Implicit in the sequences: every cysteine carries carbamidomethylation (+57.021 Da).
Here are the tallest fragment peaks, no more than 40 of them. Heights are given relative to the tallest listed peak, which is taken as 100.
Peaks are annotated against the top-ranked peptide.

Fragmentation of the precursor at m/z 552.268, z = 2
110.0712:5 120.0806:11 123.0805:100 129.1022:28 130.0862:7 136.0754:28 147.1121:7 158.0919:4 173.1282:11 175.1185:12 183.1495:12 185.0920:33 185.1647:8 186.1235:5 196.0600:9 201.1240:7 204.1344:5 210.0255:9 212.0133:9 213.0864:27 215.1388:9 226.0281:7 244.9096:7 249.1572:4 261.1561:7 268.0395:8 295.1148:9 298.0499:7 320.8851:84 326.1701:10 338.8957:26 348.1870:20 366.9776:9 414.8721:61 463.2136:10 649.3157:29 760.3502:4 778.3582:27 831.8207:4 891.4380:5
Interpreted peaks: y1 +K 147.1121, y2 +G 204.1344, y3 +G 261.1561, y4 +S 348.1870, y5 +D 463.2136, y7 +SV 649.3157, y8 +E 778.3582, y9 +L 891.4380, b2 +DP 213.0864, b3 +L 326.1701, y1-H2O 129.1022, y1-NH3 130.0862, y2-H2O 186.1235, y8-H2O 760.3502, a2 185.0920
Call: DPLESVDSGGK (90%)
Modifications: none
Chemical formula: C45H74N12O20
Backbone bonds with an ion: 8 of 10
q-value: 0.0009
Taxon: Synechococcus elongatus

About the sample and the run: The analysed material came from Synechococcus elongatus PCC 7942 = FACHB-805. The sample: strain: PCC 7942; material: cells; genotype: sucrose export strain (CscB-SPS); extract: streptavidin-enriched biotinylated proteins; comparison: ManS-APEX2 bait versus parent strain without fusion. Digestion was done with trypsin. Spectra were acquired on Q Exactive. Multiply charged fragments may be listed at their singly charged m/z, since the data were charge-deconvoluted.